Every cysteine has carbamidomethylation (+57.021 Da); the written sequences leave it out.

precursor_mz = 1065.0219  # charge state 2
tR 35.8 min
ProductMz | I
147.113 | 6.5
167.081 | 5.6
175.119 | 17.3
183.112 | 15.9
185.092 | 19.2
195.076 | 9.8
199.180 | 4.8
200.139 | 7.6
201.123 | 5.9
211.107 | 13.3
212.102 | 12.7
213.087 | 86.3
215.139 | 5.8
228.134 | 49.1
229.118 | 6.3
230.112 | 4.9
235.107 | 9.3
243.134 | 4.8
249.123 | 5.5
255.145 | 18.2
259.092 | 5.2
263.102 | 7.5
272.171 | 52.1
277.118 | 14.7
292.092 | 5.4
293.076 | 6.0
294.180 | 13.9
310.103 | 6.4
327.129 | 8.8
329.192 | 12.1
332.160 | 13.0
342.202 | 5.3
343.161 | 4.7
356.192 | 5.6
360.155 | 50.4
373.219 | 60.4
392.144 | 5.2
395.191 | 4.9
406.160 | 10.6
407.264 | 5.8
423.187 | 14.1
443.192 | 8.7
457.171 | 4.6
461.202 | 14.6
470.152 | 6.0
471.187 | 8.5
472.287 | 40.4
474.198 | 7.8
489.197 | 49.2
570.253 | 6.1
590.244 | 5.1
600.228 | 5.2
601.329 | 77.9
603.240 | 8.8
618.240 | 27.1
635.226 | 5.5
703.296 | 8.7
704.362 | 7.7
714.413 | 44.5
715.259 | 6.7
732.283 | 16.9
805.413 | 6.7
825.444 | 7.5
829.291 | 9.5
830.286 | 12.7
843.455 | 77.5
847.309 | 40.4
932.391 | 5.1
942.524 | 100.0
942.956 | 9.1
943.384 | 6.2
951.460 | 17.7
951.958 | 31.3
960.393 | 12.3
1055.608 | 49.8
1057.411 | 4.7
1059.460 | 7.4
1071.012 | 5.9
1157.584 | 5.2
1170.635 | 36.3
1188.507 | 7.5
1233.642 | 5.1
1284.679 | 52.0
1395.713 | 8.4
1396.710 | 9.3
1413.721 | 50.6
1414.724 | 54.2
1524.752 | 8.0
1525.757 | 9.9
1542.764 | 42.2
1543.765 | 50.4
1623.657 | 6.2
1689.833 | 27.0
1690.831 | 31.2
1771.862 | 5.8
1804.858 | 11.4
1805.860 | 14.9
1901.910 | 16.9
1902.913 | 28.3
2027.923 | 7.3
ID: INPDFEENDIVEIEVTPR [firm, 99%]
PTMs: none
Calculated monoisotopic mass: 2128.0324 Da
Mass error: -1.5 ppm
Matched intensity: 82%
Cleavages seen: 16 of 17
From protein: Transcription termination/antitermination protein NusA (nusA, A3DE47)
Precursor neutral mass: 2128.029 Da
Stretches of unproven order: I1-N2
Labelled peaks:
| m/z | ion |
|---|---|
| 175.119 | y1 |
| 183.112 | internal VT-H2O |
| 185.092 | internal PD-CO |
| 200.139 | a2 |
| 201.123 | internal VT |
| 211.107 | b2-NH3 |
| 212.102 | internal NP |
| 213.087 | internal PD |
| 215.139 | internal EI-CO |
| 228.134 | b2 |
| 229.118 | internal DI |
| 235.107 | internal DF-CO |
| 243.134 | internal EI |
| 249.123 | internal FE-CO |
| 255.145 | y2-NH3 |
| 259.092 | internal EE |
| 263.102 | internal DF |
| 272.171 | y2 |
| 277.118 | internal FE |
| 327.129 | internal NPD |
| 342.202 | internal IVE |
| 343.161 | internal NDI |
| 356.192 | y3-NH3 |
| 360.155 | internal PDF |
| 373.219 | y3 |
| 392.144 | internal DFE |
| 406.160 | internal FEE |
| 423.187 | b4-NH3 |
| 472.287 | y4 |
| 474.198 | internal NPDF |
| 489.197 | internal PDFE |
| 570.253 | b5-NH3 |
| 601.329 | y5 |
| 618.240 | internal PDFEE |
| 714.413 | y6 |
| 732.283 | internal PDFEEN |
| 825.444 | y7-H2O |
| 843.455 | y7 |
| 942.524 | y8 |
| 951.460 | y16²⁺ |
| 951.958 | y16²⁺ isotope |
| 1055.608 | y9 |
| 1057.411 | b9-NH3 |
| 1170.635 | y10 |
| 1284.679 | y11 |
| 1395.713 | y12-H2O |
| 1396.710 | y12-H2O isotope |
| 1413.721 | y12 |
| 1414.724 | y12 isotope |
| 1524.752 | y13-H2O |
| 1525.757 | y13-H2O isotope |
| 1542.764 | y13 |
| 1543.765 | y13 isotope |
| 1689.833 | y14 |
| 1690.831 | y14 isotope |
| 1804.858 | y15 |
| 1805.860 | y15 isotope |
| 1901.910 | y16 |
| 1902.913 | y16 isotope |

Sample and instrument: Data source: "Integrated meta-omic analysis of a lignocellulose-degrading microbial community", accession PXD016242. The digestion used trypsin. The fragmentation method was HCD, and the measurements were made on Q Exactive.